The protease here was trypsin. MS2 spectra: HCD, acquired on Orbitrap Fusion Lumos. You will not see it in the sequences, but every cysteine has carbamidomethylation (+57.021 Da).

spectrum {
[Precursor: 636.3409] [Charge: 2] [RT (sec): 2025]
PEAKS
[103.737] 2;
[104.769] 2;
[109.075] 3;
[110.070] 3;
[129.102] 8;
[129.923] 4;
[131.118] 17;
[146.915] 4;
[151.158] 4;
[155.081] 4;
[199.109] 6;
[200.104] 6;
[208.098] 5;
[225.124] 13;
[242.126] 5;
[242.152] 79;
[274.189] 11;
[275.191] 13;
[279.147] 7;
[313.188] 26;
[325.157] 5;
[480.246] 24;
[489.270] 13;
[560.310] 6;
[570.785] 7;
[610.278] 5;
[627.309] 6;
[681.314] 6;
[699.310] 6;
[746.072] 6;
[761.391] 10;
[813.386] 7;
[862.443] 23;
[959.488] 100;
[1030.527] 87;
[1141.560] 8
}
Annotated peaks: 489.27 y5; 560.31 y6; 761.39 y8; 862.44 y9; 959.49 y10; 480.25 y10 2+; 1030.53 y11; 242.15 b2; 313.19 b3; 129.10 y1-H2O; 1141.56 y12-NH3; 570.79 y12-H2O 2+; 225.12 b2-NH3; 199.11 int. PT; 200.10 int. QA
Best match: IQAPTSNAGVADK (prob. 99%)
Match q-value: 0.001
Measured neutral mass: 1270.667 Da